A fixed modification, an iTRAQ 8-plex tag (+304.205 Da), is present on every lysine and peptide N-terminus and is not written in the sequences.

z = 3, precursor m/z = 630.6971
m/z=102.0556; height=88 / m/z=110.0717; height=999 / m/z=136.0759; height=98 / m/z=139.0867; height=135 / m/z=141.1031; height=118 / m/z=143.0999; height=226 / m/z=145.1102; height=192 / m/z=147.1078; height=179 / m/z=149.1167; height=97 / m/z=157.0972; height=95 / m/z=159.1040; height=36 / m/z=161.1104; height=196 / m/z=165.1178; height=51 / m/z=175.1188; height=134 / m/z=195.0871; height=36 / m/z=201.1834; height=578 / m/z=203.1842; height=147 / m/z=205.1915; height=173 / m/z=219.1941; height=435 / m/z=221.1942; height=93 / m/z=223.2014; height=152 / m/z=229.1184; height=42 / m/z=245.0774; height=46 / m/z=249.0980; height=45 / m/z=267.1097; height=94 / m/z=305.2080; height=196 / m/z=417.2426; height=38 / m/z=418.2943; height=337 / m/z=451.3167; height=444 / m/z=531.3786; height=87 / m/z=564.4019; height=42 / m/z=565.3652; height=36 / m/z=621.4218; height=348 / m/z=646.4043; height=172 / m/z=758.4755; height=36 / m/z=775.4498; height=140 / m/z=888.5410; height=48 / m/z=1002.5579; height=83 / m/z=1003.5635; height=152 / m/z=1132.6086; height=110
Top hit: ILDEIDEHGIK
Confidence: high, 99%
Molecular formula: C70[13C]14H140N20[15N]2O26 | Monoisotopic mass: 1889.0720 Da | Cleavages seen: 10 of 10 | Precursor neutral mass: 1889.069 Da | Order not fixed by the main ion series: none
What each peak is: E immonium = 102.0556, H immonium = 110.0717, int. HG = 195.0871, int. LD = 229.1184, int. DE = 245.0774, int. EH-18 = 249.0980, int. EH = 267.1097, b1 = 418.2943, y1 = 451.3167, b2 = 531.3786, y2 = 564.4019, y3 = 621.4218, b3 = 646.4043, y4 = 758.4755, b4 = 775.4498, b5 = 888.5410, y6 = 1002.5579, b6 = 1003.5635, b7 = 1132.6086

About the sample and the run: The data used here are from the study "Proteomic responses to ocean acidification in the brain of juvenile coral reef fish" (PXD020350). Organism: Acanthochromis polyacanthus. The sample: material: whole brain; time: juvenile, 5 weeks old; extract: protein, tryptic peptides, SCX fractionated; mixed channels: control and elevated CO2 (short-term, long-term, inter-generational) for sensitive and tolerant parental phenotypes. Enzymatic digestion was performed using trypsin. Mass spectrometer: Q Exactive HF.